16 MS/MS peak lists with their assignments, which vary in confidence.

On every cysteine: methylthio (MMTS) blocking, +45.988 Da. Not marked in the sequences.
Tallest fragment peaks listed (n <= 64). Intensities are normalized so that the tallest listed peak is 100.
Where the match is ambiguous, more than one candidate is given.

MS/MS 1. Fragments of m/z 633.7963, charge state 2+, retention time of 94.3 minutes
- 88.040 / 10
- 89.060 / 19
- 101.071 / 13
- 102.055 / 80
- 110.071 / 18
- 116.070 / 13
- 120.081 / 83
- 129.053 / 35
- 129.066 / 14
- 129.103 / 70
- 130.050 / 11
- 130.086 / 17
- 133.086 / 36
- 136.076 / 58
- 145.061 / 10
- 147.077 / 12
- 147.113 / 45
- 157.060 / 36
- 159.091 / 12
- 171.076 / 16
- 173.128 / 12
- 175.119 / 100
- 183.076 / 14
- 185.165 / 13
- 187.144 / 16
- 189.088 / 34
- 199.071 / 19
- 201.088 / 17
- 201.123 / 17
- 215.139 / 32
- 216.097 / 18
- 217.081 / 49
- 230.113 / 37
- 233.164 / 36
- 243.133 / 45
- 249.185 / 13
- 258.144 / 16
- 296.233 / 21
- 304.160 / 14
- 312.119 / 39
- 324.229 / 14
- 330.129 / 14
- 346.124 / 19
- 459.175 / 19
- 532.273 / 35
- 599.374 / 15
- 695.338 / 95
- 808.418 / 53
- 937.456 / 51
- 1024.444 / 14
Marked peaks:
102.055: immonium E
136.076: immonium Y
175.119: y1
183.076: b2-H2O
201.088: b2
304.160: y2
312.119: b3-H2O
330.129: b3
346.124: int(SEE)
459.175: b4
532.273: y4
695.338: y5
808.418: y6
937.456: y7
Possible sequences:
* (ac)-ASEELYEVER, 99%

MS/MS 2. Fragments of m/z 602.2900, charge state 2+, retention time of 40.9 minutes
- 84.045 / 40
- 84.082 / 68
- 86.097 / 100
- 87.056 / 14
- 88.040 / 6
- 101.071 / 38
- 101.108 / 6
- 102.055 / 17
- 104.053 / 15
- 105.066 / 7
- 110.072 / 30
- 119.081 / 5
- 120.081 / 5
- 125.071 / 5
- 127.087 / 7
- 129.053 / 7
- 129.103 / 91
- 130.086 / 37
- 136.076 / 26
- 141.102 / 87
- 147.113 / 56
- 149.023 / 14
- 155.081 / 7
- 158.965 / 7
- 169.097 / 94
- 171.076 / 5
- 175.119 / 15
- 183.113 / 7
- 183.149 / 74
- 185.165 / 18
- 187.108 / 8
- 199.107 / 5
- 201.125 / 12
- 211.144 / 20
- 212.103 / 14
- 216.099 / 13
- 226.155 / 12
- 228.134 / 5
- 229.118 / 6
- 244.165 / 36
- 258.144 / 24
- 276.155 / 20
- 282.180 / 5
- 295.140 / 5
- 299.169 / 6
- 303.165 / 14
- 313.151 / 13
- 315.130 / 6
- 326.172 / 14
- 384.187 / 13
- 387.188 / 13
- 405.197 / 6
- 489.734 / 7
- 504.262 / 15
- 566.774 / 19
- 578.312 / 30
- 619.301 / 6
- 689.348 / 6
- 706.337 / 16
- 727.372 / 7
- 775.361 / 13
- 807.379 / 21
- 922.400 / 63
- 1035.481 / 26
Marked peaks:
84.045: immonium E-H2O
84.082: immonium K-NH3
86.097: immonium L/I
88.040: immonium D
101.108: immonium K
102.055: immonium E
129.103: y1-H2O
130.086: y1-NH3
141.102: a2
147.113: y1
169.097: b2
183.149: int(PI-CO)
201.125: int(ID-CO)
211.144: int(PI)
229.118: int(ID)
258.144: y2-H2O
276.155: y2
282.180: b3
326.172: int(PID)
387.188: y3-H2O
405.197: y3
504.262: y4
566.774: y10++
619.301: y5
706.337: y6
807.379: y7
922.400: y8
1035.481: y9
Possible sequences:
* APIDTSDVEEK, 99%

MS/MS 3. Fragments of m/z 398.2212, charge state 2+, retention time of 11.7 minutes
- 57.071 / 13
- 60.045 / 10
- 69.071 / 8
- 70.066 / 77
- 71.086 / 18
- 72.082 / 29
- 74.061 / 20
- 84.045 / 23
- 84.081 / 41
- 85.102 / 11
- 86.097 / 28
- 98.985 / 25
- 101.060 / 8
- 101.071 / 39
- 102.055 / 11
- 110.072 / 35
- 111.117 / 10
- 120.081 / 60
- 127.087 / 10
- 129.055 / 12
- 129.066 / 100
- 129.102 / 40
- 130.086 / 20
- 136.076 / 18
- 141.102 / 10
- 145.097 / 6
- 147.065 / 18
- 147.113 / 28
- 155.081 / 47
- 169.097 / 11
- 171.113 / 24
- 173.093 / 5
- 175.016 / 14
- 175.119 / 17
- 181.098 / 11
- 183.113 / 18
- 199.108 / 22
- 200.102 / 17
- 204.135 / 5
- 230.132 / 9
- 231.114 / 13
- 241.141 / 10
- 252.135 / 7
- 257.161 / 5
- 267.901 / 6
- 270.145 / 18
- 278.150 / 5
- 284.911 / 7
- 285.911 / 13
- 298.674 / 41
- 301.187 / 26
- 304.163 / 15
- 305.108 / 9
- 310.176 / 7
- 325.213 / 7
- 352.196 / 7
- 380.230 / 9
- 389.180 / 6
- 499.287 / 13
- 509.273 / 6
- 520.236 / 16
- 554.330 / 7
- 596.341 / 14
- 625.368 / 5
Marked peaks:
70.066: immonium P
74.061: immonium T
84.081: immonium K-NH3
101.071: a2
129.066: b2
129.102: y1-H2O
130.086: y1-NH3
147.113: y1
200.102: b3
204.135: y2
241.141: y5-H2O++
252.135: int(PPG)
270.145: int(APT)
298.674: y6++
301.187: y3
380.230: y4-H2O
499.287: y5
596.341: y6
Possible sequences:
* GAAPTPPGK, 99%

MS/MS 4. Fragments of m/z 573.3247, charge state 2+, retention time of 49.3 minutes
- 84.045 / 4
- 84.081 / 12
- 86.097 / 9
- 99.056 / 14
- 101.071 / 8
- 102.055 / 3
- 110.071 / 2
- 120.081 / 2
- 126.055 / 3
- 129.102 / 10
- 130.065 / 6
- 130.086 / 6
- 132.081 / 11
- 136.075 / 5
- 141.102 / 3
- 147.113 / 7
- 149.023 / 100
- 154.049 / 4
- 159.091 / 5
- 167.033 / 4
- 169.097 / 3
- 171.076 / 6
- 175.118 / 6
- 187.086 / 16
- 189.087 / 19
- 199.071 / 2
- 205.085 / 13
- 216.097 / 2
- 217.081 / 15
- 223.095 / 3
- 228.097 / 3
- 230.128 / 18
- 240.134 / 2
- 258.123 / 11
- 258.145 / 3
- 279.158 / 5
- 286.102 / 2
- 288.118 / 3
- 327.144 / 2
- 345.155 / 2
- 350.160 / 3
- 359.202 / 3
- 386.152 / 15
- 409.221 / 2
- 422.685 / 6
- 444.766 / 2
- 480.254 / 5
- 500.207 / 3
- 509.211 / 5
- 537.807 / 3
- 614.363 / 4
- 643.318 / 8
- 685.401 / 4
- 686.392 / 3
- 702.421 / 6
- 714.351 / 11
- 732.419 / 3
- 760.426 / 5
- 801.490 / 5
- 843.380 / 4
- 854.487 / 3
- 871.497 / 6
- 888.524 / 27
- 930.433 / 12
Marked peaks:
84.045: immonium Q-NH3
84.081: immonium K-NH3
86.097: immonium L/I
101.071: immonium Q
129.102: y1-H2O
130.086: y1-NH3
147.113: y1
159.091: immonium W
230.128: a2
258.123: b2
258.145: y2-NH3
327.144: b3-H2O
345.155: b3
444.766: y8++
537.807: y9++
614.363: y5-NH3
685.401: y6-NH3
702.421: y6
801.490: y7
871.497: y8-NH3
888.524: y8
Possible sequences:
* AWSVARLSQK, 99%

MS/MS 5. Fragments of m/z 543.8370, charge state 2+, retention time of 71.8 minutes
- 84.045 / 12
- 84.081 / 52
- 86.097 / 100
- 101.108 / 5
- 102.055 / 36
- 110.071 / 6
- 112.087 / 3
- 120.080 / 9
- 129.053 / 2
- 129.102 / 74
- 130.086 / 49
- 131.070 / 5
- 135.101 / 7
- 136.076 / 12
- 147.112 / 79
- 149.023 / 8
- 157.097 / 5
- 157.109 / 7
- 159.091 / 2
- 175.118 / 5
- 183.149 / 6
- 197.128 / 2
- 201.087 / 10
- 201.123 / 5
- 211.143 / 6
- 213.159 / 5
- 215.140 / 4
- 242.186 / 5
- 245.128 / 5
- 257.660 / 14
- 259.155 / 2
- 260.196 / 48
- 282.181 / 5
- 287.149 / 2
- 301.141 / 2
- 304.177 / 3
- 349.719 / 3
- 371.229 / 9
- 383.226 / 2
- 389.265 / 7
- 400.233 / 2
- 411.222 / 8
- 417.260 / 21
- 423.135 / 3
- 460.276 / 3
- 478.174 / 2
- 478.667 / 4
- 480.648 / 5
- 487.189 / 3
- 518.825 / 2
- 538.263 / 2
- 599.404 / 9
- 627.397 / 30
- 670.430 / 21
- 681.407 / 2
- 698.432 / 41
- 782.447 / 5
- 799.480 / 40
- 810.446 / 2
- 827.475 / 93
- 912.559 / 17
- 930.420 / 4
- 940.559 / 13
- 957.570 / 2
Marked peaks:
84.045: immonium E-H2O
84.081: immonium K-NH3
86.097: immonium L/I
101.108: immonium K
102.055: immonium E
112.087: immonium R-NH3
120.080: immonium F
129.102: y1-H2O
130.086: y1-NH3
147.112: y1
183.149: int(IP-CO)
201.087: int(AE)
211.143: int(IP)
242.186: y2-H2O
257.660: b4++
260.196: y2
282.181: int(PLA)
287.149: b2-NH3
304.177: b2
349.719: b6++
371.229: y3-H2O
389.265: a3
400.233: b3-NH3
411.222: int(PLAE)
417.260: b3
460.276: y4
599.404: a5
627.397: b5
681.407: b6-NH3
698.432: b6
799.480: a7
810.446: b7-NH3
827.475: b7
912.559: y8-H2O
940.559: b8
Possible sequences:
* RFIPLAELK, 99%

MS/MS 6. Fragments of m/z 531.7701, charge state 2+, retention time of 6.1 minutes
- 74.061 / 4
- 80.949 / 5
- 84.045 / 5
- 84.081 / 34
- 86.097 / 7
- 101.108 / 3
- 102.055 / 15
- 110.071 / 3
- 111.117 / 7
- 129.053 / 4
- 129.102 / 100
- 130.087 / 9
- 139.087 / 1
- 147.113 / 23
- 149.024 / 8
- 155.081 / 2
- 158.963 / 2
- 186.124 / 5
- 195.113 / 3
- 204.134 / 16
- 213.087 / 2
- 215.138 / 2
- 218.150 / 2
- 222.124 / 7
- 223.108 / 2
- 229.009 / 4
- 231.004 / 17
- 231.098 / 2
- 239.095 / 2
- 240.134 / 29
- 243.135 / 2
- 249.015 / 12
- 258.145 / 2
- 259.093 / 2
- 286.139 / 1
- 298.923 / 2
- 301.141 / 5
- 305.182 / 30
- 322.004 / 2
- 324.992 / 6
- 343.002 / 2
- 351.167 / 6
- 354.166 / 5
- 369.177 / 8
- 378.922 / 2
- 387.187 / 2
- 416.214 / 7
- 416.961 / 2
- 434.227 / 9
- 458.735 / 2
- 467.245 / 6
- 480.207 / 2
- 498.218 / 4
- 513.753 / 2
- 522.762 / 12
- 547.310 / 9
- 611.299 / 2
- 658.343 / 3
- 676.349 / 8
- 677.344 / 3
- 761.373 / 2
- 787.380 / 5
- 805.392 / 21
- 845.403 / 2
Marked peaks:
74.061: immonium T
84.045: immonium E-H2O
84.081: immonium K-NH3
86.097: immonium L/I
101.108: immonium K
102.055: a1
129.102: y1-H2O
130.087: y1-NH3
147.113: y1
186.124: y2-H2O
204.134: y2
213.087: int(ET-H2O)
215.138: int(EL-CO)
231.098: int(ET)
240.134: b2-H2O
243.135: int(EL)
258.145: b2
259.093: int(EE)
305.182: y3
369.177: b3-H2O
387.187: b3
416.214: y4-H2O
434.227: y4
458.735: y8-NH3++
467.245: y8++
498.218: b4-H2O
522.762: precursor-H2O++
547.310: y5
611.299: b5-H2O
658.343: y6-H2O
676.349: y6
787.380: y7-H2O
805.392: y7
Possible sequences:
* EKEELETGK, 99%

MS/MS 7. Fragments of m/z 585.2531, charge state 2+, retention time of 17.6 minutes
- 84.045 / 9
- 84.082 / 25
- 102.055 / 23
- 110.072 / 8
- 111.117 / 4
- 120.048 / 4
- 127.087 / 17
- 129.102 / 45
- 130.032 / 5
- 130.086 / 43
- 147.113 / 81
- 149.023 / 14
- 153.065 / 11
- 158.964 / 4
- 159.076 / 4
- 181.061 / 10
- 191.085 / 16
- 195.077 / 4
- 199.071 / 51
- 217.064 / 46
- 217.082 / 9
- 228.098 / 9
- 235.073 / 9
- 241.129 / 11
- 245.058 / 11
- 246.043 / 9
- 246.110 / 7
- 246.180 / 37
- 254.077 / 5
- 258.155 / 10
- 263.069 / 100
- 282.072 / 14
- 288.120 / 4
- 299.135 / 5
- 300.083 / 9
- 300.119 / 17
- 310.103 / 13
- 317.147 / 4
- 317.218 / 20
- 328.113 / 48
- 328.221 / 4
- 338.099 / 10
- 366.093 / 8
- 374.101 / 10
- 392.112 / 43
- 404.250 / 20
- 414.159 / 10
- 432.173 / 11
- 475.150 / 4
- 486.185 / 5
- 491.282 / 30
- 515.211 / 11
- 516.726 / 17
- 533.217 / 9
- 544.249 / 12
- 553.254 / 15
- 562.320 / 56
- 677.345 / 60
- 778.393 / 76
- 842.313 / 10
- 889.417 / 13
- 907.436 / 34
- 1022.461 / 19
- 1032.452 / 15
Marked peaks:
84.045: immonium E-H2O
84.082: immonium K-NH3
102.055: immonium E
120.048: a1
129.102: y1-H2O
130.086: y1-NH3
147.113: y1
159.076: int(AS)
199.071: b2-CH4SO
217.082: int(TD)
228.098: int(ASS-H2O)
235.073: a2
245.058: b2-H2O
246.110: int(ASS)
246.180: y2
263.069: b2
288.120: int(TDA)
317.147: int(ASSA)
317.218: y3
328.113: b3-CH4SO
374.101: b3-H2O
392.112: b3
404.250: y4
475.150: b4-H2O
491.282: y5
553.254: precursor-CH4SO++
562.320: y6
677.345: y7
778.393: y8
889.417: y9-H2O
907.436: y9
1022.461: y10
Possible sequences:
* M(ox)DETDASSAVK, 99%

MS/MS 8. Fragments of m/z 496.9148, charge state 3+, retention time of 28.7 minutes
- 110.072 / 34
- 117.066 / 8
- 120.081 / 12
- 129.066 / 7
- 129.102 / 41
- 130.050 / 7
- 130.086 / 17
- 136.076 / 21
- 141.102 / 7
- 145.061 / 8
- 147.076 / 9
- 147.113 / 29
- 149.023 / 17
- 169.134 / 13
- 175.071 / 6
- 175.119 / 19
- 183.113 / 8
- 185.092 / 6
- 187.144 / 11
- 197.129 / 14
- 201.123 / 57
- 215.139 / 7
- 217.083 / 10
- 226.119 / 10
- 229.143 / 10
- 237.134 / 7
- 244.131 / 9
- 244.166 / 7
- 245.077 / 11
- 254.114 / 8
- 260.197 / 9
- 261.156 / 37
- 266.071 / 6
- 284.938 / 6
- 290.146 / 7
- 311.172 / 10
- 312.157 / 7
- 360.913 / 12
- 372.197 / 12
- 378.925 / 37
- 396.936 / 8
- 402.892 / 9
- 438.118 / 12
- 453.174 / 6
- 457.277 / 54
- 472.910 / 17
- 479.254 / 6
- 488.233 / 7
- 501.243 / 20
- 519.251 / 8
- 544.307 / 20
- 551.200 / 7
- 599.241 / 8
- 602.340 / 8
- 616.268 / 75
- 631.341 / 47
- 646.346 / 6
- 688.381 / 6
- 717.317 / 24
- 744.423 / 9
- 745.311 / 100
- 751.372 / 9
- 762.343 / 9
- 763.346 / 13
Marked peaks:
129.102: y1-H2O
130.086: y1-NH3
147.076: int(SS-CO)
147.113: y1
169.134: int(PV-CO)
175.071: int(SS)
183.113: int(IS-H2O)
185.092: int(SP)
197.129: int(PV)
201.123: int(IS)
217.083: int(ED-CO)
229.143: y4++
244.131: y2-NH3
245.077: int(ED)
261.156: y2
311.172: int(PVN)
372.197: b3
457.277: y4
501.243: b4
544.307: y5
599.241: b5-NH3
616.268: b5
631.341: y6
717.317: a6
744.423: y7
745.311: b6
Possible sequences:
* RSQEDEISSPVNK, 99%

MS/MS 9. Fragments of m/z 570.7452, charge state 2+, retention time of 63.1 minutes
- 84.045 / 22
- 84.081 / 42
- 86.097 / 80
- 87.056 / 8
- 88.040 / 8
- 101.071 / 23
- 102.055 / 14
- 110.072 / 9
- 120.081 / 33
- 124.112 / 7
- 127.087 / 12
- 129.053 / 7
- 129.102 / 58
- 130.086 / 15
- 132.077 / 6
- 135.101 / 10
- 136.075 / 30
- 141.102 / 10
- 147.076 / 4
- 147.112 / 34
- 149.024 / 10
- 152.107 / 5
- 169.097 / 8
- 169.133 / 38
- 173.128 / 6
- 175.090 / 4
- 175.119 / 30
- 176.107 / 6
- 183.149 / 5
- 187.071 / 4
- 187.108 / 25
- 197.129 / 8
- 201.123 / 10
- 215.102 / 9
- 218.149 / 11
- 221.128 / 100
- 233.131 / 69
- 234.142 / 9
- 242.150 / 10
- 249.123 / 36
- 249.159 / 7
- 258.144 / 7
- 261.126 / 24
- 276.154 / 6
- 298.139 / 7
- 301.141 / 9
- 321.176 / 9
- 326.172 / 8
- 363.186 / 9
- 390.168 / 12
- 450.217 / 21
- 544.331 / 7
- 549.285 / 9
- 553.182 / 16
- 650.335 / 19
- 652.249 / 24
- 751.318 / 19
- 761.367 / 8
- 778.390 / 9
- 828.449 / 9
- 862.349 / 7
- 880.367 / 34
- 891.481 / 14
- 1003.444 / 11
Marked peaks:
84.045: immonium E-H2O
86.097: immonium L/I
87.056: immonium N
88.040: immonium D
102.055: immonium E
175.119: y1
197.129: b2-CH4SO
233.131: a2
261.126: b2
326.172: b3-CH4SO
390.168: b3
553.182: y4
652.249: y5
751.318: y6
862.349: y7-H2O
880.367: y7
Possible sequences:
* M(ox)IEVVCNDR, 99%

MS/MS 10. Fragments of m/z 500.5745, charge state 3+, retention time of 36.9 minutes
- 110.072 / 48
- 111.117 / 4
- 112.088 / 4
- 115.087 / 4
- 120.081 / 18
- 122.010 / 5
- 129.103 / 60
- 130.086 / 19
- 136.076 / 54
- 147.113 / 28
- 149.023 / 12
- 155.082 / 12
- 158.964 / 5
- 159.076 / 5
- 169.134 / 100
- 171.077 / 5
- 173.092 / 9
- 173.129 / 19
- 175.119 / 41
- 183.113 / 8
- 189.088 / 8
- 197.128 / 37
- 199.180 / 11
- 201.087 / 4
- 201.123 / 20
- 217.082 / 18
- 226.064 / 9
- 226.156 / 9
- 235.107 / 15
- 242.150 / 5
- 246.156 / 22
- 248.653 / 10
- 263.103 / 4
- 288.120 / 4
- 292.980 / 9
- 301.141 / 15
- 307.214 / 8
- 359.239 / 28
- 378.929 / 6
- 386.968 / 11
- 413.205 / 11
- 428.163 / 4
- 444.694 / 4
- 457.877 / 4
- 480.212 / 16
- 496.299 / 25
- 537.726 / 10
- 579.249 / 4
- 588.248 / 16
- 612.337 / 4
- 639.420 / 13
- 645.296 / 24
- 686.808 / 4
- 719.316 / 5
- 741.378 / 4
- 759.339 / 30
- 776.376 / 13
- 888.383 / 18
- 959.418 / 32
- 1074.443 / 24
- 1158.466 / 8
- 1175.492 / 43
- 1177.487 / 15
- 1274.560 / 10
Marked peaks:
110.072: immonium H
112.088: immonium R-NH3
169.134: int(PV-CO)
173.092: int(AE-CO)
173.129: int(VT-CO)
175.119: y1
183.113: int(VT-H2O)
189.088: int(TD-CO)
197.128: int(PV)
201.087: int(AE)
201.123: int(VT)
217.082: int(TD)
226.156: b2
246.156: y2
248.653: y4++
288.120: int(TDA)
307.214: b3-H2O
359.239: y3
413.205: int(PVTD)
444.694: y7++
457.877: y12+++
480.212: y8++
496.299: y4
537.726: y9++
579.249: y10-H2O++
588.248: y10++
612.337: b6
645.296: y5
741.378: b7
759.339: y6
888.383: y7
959.418: y8
1074.443: y9
1158.466: y10-NH3
1175.492: y10
1274.560: y11
Possible sequences:
* KPVTDAENCHLAR, 99%

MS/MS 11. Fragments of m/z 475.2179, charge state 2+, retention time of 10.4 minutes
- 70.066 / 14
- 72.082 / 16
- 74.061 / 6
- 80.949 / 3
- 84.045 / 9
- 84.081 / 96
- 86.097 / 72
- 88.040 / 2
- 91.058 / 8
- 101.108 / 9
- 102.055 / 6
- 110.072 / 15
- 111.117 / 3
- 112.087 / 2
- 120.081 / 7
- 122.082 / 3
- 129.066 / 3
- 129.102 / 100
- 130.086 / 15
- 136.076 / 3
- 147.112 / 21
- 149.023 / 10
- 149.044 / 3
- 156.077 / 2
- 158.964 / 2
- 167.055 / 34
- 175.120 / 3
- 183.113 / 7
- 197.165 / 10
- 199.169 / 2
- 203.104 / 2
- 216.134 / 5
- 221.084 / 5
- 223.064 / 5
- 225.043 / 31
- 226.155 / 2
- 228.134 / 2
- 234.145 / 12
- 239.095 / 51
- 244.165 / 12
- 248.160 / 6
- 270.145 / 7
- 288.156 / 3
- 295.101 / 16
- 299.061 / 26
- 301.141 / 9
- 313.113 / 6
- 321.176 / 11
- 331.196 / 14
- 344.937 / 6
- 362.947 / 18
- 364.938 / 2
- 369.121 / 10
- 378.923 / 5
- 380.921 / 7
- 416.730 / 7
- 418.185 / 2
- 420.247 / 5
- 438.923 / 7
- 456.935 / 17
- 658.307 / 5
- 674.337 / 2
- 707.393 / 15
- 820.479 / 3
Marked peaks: no ion series assigned
Possible sequences: unidentified

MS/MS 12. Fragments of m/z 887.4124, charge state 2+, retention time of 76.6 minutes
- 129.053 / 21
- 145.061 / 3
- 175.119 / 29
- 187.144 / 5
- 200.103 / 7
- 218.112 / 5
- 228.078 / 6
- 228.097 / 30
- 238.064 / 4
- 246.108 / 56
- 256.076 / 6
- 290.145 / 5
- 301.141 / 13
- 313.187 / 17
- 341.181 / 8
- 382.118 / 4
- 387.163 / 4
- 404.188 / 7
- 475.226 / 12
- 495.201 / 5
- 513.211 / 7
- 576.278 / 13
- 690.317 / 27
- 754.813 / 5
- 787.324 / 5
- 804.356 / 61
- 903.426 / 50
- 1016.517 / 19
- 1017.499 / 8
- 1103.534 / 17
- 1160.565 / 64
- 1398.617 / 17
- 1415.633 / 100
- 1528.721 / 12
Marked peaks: no ion series assigned
Possible sequences: unassigned

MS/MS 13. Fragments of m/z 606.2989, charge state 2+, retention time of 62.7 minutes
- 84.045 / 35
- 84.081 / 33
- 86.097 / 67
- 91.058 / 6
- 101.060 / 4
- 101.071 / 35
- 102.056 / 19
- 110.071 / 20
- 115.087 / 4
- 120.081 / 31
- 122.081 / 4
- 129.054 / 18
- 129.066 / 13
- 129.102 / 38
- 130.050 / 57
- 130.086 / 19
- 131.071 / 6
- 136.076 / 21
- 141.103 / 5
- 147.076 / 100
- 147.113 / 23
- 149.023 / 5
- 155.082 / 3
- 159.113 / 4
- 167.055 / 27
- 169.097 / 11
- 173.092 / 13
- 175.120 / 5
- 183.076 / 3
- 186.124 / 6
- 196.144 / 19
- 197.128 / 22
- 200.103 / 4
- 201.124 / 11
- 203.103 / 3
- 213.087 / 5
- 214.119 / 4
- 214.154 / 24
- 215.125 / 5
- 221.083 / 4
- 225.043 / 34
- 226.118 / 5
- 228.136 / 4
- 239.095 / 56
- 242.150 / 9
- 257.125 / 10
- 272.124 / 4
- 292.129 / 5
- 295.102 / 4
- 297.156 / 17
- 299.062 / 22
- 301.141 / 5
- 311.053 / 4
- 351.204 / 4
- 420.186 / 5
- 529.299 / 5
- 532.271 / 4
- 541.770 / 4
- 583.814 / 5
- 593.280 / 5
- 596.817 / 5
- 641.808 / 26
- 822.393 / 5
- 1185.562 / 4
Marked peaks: no ion series assigned
Possible sequences: no peptide assigned

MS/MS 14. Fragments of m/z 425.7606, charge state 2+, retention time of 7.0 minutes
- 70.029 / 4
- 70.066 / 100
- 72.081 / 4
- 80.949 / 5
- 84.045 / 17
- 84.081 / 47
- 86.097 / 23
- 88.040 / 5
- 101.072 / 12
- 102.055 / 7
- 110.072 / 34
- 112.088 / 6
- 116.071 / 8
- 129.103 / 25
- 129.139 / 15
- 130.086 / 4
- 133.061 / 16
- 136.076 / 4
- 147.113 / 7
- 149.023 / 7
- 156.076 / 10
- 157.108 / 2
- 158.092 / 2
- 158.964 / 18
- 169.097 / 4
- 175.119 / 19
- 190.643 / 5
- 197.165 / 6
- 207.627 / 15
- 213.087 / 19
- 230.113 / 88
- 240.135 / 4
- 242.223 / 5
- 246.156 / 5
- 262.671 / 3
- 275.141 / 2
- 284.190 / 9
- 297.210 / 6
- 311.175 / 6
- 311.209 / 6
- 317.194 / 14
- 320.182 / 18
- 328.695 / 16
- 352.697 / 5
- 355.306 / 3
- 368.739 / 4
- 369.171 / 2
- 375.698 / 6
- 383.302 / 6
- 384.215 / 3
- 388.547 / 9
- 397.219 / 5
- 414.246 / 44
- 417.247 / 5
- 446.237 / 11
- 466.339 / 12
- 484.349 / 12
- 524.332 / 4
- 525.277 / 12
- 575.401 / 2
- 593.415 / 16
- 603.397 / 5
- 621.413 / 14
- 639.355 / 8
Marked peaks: no ion series assigned
Possible sequences: no peptide assigned

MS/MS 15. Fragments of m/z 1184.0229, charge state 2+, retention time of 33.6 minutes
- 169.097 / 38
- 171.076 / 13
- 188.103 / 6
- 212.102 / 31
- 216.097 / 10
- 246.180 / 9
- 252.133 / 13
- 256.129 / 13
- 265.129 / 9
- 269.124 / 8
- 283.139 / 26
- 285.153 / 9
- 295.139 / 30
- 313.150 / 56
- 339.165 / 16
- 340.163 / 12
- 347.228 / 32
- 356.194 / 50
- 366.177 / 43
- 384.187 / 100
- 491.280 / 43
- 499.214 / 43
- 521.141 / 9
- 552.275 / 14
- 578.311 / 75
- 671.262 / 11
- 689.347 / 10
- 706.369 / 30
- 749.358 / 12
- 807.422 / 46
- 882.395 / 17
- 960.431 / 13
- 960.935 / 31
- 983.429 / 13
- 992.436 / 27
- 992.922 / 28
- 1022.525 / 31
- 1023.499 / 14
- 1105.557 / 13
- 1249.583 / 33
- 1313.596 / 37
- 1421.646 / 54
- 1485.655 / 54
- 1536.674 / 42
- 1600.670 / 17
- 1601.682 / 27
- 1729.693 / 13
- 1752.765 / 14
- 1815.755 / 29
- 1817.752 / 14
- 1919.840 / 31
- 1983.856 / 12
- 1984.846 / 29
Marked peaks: no ion series assigned
Possible sequences: not identified

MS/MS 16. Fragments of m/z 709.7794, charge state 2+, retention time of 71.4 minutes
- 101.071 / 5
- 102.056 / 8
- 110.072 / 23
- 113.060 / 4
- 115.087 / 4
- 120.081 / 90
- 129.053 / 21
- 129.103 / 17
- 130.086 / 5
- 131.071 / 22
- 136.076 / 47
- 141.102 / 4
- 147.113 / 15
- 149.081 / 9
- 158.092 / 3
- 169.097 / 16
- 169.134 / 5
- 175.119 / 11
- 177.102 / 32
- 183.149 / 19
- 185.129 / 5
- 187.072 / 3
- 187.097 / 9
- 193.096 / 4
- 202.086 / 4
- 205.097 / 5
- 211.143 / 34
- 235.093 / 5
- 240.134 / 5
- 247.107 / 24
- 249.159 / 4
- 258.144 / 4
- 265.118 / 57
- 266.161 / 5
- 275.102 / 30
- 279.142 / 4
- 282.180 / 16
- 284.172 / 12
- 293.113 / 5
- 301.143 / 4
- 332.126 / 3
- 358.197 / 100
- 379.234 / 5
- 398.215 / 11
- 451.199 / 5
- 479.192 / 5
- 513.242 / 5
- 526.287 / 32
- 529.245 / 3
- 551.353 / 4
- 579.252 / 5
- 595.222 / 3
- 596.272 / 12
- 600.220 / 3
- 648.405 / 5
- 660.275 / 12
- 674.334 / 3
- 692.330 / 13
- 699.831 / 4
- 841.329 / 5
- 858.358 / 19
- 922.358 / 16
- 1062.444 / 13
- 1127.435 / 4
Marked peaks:
102.056: a1
110.072: immonium H
120.081: immonium F
129.103: y1-H2O
130.086: y1-NH3
136.076: immonium Y
147.113: y1
265.118: a2
266.161: y2-H2O
275.102: b2-H2O
284.172: y2
293.113: b2
332.126: b3-H2O
398.215: y3
479.192: b4-H2O
513.242: y4
660.275: y5
858.358: y7-CH4SO
922.358: y7
1062.444: y9-CH4SO
Possible sequences:
* EYGFCIM(ox)DNHK, 99%

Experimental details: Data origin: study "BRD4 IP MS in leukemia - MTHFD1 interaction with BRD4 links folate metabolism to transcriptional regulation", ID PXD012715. Organism: Homo sapiens. Nuclear extracts immunopurified with anti-BRD4 or IgG resin; on-bead Lys-C/glycine protease digest, reduction, alkylation, trypsin digestion; nanoLC (UltiMate 3000 RSLC) Q Exactive, data-dependent top-12 HCD. The sample: material: nuclear extract of leukemia cells; extract: BRD4 immunopurification, on-bead digest. Enzyme: trypsin. Instrument used: Q Exactive. Fragmentation used: HCD.